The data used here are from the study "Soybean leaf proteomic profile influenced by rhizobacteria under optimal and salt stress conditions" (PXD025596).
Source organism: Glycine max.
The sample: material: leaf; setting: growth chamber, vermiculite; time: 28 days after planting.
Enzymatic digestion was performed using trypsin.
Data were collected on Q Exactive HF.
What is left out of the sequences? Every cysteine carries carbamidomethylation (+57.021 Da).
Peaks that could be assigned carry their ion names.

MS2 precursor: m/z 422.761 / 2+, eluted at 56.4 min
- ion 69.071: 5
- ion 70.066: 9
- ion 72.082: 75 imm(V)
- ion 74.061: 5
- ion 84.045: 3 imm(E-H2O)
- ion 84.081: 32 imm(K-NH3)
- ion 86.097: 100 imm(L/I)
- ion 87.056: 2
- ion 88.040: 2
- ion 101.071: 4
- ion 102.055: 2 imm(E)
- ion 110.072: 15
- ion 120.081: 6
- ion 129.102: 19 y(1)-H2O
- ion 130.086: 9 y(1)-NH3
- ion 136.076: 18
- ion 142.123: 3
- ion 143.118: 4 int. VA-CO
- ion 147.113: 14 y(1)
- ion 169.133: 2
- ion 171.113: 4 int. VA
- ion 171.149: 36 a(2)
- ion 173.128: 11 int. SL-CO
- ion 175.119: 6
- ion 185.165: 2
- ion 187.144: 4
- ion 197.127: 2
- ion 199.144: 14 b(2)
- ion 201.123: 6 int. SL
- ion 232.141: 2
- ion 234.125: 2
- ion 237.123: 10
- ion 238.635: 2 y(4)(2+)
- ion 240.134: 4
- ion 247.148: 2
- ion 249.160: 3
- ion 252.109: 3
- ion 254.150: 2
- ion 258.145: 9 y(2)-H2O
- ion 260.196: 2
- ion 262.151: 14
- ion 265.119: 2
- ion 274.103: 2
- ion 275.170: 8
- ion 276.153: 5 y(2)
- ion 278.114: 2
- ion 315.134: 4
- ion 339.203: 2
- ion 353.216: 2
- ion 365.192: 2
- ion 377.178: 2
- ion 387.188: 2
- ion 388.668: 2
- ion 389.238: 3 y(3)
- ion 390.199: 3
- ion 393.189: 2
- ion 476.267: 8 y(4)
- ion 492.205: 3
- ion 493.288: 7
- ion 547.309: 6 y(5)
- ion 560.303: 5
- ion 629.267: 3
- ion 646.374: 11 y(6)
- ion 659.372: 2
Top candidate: VVVASLEK
ID confidence: confident, 99%
Modifications: none
Molecular formula: C38H69N9O12
Theoretical neutral mass: 843.5066 Da
Share of listed intensity explained: 67%
Bond coverage: 6 of 7
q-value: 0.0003
Precursor neutral mass: 843.507 Da
Looks chimeric with: KINHLVGLDGAK [z=3] - y(3) 275.170, y(4) 390.199, b(4) 493.288, y(6) 560.303, y(7) 659.372